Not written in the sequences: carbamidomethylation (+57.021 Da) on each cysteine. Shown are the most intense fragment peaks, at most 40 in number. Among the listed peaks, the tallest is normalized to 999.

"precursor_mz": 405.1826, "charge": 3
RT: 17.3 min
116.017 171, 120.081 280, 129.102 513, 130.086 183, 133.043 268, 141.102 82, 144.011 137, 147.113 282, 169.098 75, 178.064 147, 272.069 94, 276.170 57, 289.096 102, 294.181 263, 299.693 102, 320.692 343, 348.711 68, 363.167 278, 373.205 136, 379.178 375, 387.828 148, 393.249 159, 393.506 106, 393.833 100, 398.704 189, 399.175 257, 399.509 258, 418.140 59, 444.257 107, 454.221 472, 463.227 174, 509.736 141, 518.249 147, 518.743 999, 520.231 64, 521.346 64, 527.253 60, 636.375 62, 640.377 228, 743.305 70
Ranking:
1. CQECDKVFK (prob. 99%)
Mods: only the fixed ones
Molecular formula: C50H80N14O17S2
Monoisotopic mass: 1212.5267 Da
Error: -0.6 ppm
Explained intensity: 63%
Cleavages seen: 8 of 8
Measured neutral mass: 1212.526 Da
Ions assigned:
  120.081 imm(F)
  129.102 y1-H2O
  130.086 y1-NH3
  133.043 a1
  147.113 y1
  272.069 b2-NH3
  276.170 y2-H2O
  289.096 b2
  294.181 y2
  393.249 y3
  398.704 y6++
  399.175 parent-H2O+++
  399.509 parent-NH3+++
  418.140 b3
  454.221 y7-H2O++
  463.227 y7++
  518.249 y8-H2O++
  518.743 y8-NH3++
  521.346 y4
  527.253 y8++
  636.375 y5

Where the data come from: Ions fragmented via HCD. Origin: chemical peptide synthesis.